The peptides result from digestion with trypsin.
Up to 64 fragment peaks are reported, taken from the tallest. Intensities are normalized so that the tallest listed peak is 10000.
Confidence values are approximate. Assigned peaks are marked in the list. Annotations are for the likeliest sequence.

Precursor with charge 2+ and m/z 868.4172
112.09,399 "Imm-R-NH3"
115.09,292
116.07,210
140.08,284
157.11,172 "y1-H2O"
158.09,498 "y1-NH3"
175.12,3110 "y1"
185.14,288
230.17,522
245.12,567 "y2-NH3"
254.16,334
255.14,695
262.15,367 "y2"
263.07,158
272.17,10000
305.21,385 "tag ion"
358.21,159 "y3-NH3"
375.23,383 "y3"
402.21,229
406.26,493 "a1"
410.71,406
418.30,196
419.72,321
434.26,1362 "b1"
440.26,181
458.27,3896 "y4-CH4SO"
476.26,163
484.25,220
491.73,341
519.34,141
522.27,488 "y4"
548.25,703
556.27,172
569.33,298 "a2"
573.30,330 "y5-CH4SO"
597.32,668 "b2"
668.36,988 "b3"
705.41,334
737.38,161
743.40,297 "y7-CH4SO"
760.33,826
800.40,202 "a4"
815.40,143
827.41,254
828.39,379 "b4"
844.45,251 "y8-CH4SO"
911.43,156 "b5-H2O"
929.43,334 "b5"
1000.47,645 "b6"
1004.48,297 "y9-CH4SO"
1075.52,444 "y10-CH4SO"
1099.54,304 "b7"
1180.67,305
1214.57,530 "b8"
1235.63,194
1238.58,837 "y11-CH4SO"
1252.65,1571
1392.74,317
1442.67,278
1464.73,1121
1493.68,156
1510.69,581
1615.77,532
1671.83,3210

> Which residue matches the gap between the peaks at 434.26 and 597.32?
That is a gap of 163.06, so it matches tyrosine (Y) (residue mass 163.06).

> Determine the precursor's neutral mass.
Mass (neutral) 1734.820 Da, computed as (m/z − 1.00728) × 2.

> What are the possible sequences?
#1 (+304.21)-EYAC(+57.02)TAVDM(+15.99)ISR (confidence 0.99)

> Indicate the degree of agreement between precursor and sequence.
Error -2.5 ppm vs. calculated m/z 868.4194.

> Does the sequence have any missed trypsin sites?
The peptide contains none.